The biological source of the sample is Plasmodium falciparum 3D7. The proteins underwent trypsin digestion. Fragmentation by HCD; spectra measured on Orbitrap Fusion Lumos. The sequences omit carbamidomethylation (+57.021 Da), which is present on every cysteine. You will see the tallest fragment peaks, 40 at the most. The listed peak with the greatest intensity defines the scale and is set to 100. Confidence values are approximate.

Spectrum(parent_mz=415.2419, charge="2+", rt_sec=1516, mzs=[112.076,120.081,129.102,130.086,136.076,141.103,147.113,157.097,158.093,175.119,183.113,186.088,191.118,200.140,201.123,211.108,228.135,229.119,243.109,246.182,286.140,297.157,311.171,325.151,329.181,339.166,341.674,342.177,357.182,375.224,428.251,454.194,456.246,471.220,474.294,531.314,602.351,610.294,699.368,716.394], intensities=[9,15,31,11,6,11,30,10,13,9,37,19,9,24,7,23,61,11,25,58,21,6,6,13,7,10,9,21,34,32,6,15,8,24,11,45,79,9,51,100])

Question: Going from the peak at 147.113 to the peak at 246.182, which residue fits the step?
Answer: Observed difference: 99.069. Matching residue: valine (V). Residue mass: 99.068.

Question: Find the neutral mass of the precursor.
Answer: Multiplying (m/z − 1.00728) by 2 gives a neutral mass of 828.469 Da.

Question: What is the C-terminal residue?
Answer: Lysine (K).

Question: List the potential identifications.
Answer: INNIEVK, 99%

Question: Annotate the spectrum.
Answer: 147.113 = y1+ +K, 246.182 = y2+ +V, 375.224 = y3+ +E, 602.351 = y5+ +NI, 716.394 = y6+ +N, 228.135 = b2+ +IN, 342.177 = b3+ +N, 129.102 = y1-H2O+, 130.086 = y1-NH3+, 699.368 = y6-NH3+, 211.108 = b2-NH3+, 325.151 = b3-NH3+, 200.140 = a2+, 201.123 = int EV-CO, 229.119 = int EV, 456.246 = int NIEV, 471.220 = int NNIE

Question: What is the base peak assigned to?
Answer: The ion y6+ gives the peak at m/z 716.394; it corresponds to the last 6 residues (NNIEVK), charge 1+.